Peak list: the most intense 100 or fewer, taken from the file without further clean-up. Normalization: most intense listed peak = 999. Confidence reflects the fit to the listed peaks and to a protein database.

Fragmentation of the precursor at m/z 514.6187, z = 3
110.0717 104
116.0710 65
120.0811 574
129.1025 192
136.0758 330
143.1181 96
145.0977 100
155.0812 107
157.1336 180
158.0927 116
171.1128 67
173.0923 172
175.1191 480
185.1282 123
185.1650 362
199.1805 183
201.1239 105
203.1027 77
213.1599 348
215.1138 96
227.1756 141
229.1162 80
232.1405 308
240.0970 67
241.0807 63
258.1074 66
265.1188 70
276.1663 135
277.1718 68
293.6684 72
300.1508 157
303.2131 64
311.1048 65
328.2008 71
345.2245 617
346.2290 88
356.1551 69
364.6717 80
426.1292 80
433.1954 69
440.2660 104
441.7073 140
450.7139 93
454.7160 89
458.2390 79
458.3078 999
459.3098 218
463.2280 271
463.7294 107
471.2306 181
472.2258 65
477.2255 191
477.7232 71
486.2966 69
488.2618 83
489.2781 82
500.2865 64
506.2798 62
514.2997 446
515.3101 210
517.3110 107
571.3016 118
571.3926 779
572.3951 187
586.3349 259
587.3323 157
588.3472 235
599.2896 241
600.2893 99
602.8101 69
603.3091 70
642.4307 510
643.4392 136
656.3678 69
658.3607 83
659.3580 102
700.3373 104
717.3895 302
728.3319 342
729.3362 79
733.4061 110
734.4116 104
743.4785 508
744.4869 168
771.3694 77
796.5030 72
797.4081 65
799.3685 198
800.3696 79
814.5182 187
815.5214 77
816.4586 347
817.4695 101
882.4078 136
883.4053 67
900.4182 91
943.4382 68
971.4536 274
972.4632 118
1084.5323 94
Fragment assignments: 175.1191: y1, 232.1405: y2, 345.2245: y3, 458.3078: y4, 571.3926: y5, 642.4307: y6, 743.4785: y7, 814.5182: y8, 471.2306: b4, 599.2896: b5, 300.1508: b5(2+), 728.3319: b6, 364.6717: b6(2+), 799.3685: b7, 900.4182: b8, 450.7139: b8(2+), 971.4536: b9, 1084.5323: b10, 158.0927: y1-NH3, 215.1138: y2-NH3, 328.2008: y3-NH3, 796.5030: y8-H2O, 356.1551: b6-NH3(2+), 882.4078: b8-H2O, 441.7073: b8-H2O(2+), 477.2255: b9-H2O(2+), 700.3373: a6, 771.3694: a7, 143.1181: int LG-CO, 145.0977: int AT-CO, 155.0812: int AT-H2O, 157.1336: int AI-CO, 171.1128: int LG, 173.0923: int AT, 185.1282: int AI, 199.1805: int IL-CO, 227.1756: int IL, 240.0970: int EQ-H2O, 258.1074: int EQ, 346.2290: y3+i, 459.3098: y4+i, 477.7232: b9-H2O(2+)+i, 572.3951: y5+i, 600.2893: b5+i, 643.4392: y6+i, 729.3362: b6+i, 744.4869: y7+i, 800.3696: b7+i, 815.5214: y8+i, 883.4053: b8-H2O+i, 972.4632: b9+i
Candidates:
- GREQQEATAILLGR: confident
PTMs: none | Molecular formula: C64H112N22O22 | Theoretical neutral mass: 1540.8322 Da | Mass error: +1.4 ppm | Backbone bonds with an ion: 10 of 13 | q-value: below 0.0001 | Protein match: Bacterial bifunctional deaminase-reductase C-terminal domain-containing protein (FRAAL4173, Q0RI56) | Observed mass: 1540.834 Da
Likely co-fragmented peptide: VLVEAAITGR (2+), giving 213.1599: b2, 517.3110: y5, 588.3472: y6, 717.3895: y7, 816.4586: y8

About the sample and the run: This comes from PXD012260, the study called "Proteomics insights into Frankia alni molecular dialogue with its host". Sample: Frankia alni ACN14a. Conditions of this sample: strain: ACN14a. The sample was digested using trypsin. Data acquired on Q Exactive.